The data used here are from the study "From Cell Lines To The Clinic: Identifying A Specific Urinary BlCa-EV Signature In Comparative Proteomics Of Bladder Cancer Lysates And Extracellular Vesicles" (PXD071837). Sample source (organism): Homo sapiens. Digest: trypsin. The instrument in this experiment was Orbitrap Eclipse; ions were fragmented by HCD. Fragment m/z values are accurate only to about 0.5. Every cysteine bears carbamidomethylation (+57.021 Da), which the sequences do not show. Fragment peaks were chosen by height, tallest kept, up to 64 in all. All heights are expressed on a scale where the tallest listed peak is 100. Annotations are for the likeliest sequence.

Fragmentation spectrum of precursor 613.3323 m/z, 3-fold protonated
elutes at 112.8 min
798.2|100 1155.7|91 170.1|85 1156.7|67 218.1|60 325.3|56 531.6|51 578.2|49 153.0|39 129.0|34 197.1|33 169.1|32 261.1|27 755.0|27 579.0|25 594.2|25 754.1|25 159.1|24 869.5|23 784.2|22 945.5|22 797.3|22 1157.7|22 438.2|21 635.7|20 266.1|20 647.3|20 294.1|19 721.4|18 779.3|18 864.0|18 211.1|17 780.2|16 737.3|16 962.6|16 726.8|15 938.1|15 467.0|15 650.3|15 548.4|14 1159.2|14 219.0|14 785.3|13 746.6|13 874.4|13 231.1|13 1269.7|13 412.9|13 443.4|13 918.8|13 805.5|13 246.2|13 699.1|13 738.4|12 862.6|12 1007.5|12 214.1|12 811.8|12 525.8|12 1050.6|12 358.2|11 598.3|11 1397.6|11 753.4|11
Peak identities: y1-H2O 129.0 | imm W 159.1 | a2 218.1 | b2 246.2 | y2 294.1 | b8-H2O^2 or y7^2 438.2 | y14^3 531.6 | y10^2 578.2 | y5 650.3 | y12^2 699.1 | y6 737.3 | y14^2 797.3 | y15^2 862.6 | y7 874.4 | y8 945.5 | y10 1155.7 | y10 isotope 1156.7
Best hit: NMPVQLPLAHSGWLFK
Posterior probability: 99%
Modifications: none; Elemental formula: C87H132N22O20S; Calculated mass: 1836.9709 Da; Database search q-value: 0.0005